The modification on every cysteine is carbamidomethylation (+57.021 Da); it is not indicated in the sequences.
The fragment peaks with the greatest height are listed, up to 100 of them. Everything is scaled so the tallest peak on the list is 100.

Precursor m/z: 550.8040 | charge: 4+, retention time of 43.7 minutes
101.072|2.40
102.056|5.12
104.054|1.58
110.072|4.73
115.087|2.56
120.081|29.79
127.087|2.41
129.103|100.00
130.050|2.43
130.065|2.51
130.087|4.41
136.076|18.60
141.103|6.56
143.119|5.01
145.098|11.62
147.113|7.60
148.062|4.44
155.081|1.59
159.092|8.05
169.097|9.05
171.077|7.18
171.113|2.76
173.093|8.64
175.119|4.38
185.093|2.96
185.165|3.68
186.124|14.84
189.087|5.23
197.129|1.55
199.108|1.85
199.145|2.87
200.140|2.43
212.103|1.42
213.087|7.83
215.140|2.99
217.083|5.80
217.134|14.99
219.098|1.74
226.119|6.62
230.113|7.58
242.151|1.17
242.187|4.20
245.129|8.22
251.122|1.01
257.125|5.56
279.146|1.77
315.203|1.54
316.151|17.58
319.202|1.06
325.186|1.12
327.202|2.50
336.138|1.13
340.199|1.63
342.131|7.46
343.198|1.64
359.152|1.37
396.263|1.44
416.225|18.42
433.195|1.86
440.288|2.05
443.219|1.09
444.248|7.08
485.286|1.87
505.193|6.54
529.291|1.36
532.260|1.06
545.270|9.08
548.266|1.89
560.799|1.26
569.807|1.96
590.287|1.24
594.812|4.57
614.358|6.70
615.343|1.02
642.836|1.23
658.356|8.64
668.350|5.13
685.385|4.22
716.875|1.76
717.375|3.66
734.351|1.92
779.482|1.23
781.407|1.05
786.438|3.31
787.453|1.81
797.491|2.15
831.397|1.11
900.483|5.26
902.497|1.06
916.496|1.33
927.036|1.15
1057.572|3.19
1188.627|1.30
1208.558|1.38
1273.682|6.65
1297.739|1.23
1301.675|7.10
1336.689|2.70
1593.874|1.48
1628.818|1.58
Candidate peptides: {"ATGKPTKLPDEYITAGLKPAE": 0.99}
Precursor error: +3.7 ppm; Explained intensity: 27%; Bonds covered: 12 of 20; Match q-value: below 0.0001; From protein: Acyl-CoA thioester hydrolase, YbgC/YbaW family (FUT82_00995, A0A0B7H1H2); Location: 113-133; Precursor neutral mass: 2199.187 Da; Stretches of unproven order: A1-T2, K4-L8, P9-E11, G16-L17
Labelled peaks:
136.08 → immonium Y
316.15 → y(3)
145.10 → a(2)
173.09 → b(2)
230.11 → b(3)
342.13 → PDE internal
1301.68 → b(12)
444.25 → y(4)
614.36 → y(6)
1273.68 → a(12)
505.19 → PDEY internal
102.06 → immonium E
148.06 → y(1)
685.39 → y(7)
786.44 → y(8)
327.20 → KPT internal
130.05 → y(1)-18
797.49 → b(8)
440.29 → PTKL internal
569.81 → b(11)^2
219.10 → y(2)
343.20 → y(7)^2
340.20 → b(4)-18
155.08 → b(2)-18
396.26 → GLKP internal
212.10 → b(3)-18
560.80 → b(11)-18^2
779.48 → b(8)-18
642.84 → b(12)-17^2
242.15 → AGL internal

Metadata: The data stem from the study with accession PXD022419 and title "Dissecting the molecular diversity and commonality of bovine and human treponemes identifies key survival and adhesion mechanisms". Protease for the digest: trypsin. Instrument | Q Exactive.